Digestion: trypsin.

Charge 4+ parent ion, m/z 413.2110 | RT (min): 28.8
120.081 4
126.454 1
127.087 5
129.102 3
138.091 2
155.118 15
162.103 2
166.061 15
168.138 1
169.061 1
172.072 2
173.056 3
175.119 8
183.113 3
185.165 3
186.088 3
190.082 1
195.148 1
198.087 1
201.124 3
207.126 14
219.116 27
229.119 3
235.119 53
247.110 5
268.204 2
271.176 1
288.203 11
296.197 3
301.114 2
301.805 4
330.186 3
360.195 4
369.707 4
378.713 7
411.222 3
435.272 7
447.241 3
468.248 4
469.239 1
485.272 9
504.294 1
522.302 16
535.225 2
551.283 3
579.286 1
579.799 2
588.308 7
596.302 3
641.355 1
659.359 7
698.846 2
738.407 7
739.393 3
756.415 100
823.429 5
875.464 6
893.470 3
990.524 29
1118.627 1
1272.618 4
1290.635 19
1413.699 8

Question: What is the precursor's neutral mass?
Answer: 1648.815 Da, where the mass equals 4 times (m/z − 1.00728).

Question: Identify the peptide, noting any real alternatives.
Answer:
* M[+15.9949]VIDGQPHPHSFLR [99%]

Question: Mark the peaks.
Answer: 175.119 y1 | 288.203 y2 | 435.272 y3 | 522.302 y4 | 659.359 y5 | 330.186 y5++ | 756.415 y6 | 378.713 y6++ | 893.470 y7 | 447.241 y7++ | 990.524 y8 | 588.308 y10++ | 1290.635 y11 | 247.110 b2 | 360.195 b3 | 271.176 y2-NH3 | 504.294 y4-H2O | 641.355 y5-H2O | 738.407 y6-H2O | 739.393 y6-NH3 | 369.707 y6-H2O++ | 875.464 y7-H2O | 551.283 y9-NH3++ | 579.799 y10-NH3++ | 1272.618 y11-H2O | 183.113 b2-CH4SO | 296.197 b3-CH4SO | 411.222 b4-CH4SO | 468.248 b5-CH4SO | 596.302 b6-CH4SO | 219.116 a2 | 173.056 DG internal | 186.088 GQ internal | 201.124 ID-CO internal | 207.126 PH-CO internal | 229.119 ID internal | 235.119 PH internal | 301.114 DGQ internal | 120.081 Imm-F

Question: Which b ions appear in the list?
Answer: b2 and b3.

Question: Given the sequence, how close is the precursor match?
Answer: Compared with the calculated m/z (413.2109), the error amounts to +0.3 ppm.

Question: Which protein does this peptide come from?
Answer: Uricase (SMACR_02127, A0A8S8ZWE1), residues 123 to 136.

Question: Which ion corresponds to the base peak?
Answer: m/z 756.415, ion y6, the last 6 residues (PHSFLR), charge 1+.